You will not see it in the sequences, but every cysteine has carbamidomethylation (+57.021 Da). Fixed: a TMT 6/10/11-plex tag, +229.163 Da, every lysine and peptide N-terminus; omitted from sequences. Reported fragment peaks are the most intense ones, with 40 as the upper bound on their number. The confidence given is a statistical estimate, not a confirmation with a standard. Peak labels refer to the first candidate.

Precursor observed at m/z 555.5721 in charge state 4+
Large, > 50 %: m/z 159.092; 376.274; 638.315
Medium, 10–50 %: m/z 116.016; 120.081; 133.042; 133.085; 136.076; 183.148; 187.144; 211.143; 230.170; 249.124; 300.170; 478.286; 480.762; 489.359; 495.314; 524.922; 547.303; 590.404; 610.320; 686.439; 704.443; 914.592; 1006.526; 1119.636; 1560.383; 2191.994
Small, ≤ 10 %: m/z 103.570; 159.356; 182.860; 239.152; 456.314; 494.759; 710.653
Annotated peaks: y1 at 376.274; y2 at 489.359; y3 at 590.404; y4 at 704.443; y6 at 914.592; b2 at 478.286; b3 at 638.315; b7 at 1006.526; y4-H2O at 686.439; a3 at 610.320; internal-PL-CO at 183.148; internal-PL at 211.143; internal-LW at 300.170; immonium F at 120.081; immonium C(cam) at 133.042; immonium W at 159.092; tag ion at 230.170
Possible identities:
- FTCPLTGLWPINTLK, 99%
Calculated mass: 2218.2590 Da; Precursor error: +0.1 ppm; Intensity explained: 68%; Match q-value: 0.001; Organism: Bos taurus; Measured neutral mass: 2218.259 Da

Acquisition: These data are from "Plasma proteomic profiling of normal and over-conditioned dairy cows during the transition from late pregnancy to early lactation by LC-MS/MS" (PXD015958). Source organism: Bos taurus. Conditions of this sample: strain: Holstein; material: blood plasma. Proteins were proteolysed with trypsin. The data come from Q Exactive Plus.